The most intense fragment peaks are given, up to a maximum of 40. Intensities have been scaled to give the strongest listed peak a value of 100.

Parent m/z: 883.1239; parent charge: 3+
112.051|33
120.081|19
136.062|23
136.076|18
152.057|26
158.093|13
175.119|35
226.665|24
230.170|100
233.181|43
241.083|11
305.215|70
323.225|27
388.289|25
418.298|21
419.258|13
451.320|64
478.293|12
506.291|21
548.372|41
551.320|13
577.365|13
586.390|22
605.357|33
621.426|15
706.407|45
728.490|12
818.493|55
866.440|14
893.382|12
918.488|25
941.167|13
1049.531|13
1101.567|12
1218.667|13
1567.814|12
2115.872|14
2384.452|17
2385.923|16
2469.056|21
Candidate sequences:
* (+304.21)-NSVTPDMM(+15.99)EEM(+15.99)YK(+304.21)K(+304.21), probable, 90%
* (+304.21)-NSVTPDM(+15.99)MEEM(+15.99)YK(+304.21)K(+304.21), unlikely, 5%
Same sequence; the site is what is uncertain.
Chemical formula: C95[13C]21H190N20[15N]6O36S3
Theoretical neutral mass: 2646.3525 Da
Mass error: -1.0 ppm
Backbone bonds with an ion: 7 of 13
Taxon: Homo sapiens
Neutral mass: 2646.350 Da
Interpreted peaks, assuming the first:
451.32  y(1)
419.26  b(1)
506.29  b(2)
605.36  b(3)
706.41  b(4)
918.49  b(6)
1049.53  b(7)
478.29  a(2)
577.37  a(3)
136.08  immonium Y
305.22  intact tag

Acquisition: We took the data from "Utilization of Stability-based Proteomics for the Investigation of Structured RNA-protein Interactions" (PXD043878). The sample comes from Homo sapiens. LNCaP nuclear lysates treated with RNA ligands; SPROX, TPP or triple helix pulldown; iFASP digestion, TMT 16-plex labelling, offline C18 cleanup; LC-MS/MS on Orbitrap Exploris 480. Sample conditions: strain: LNCaP; material: nuclear lysate. Digestion of the proteins employed trypsin. Instrument: Orbitrap Exploris 480 (fragmentation by HCD).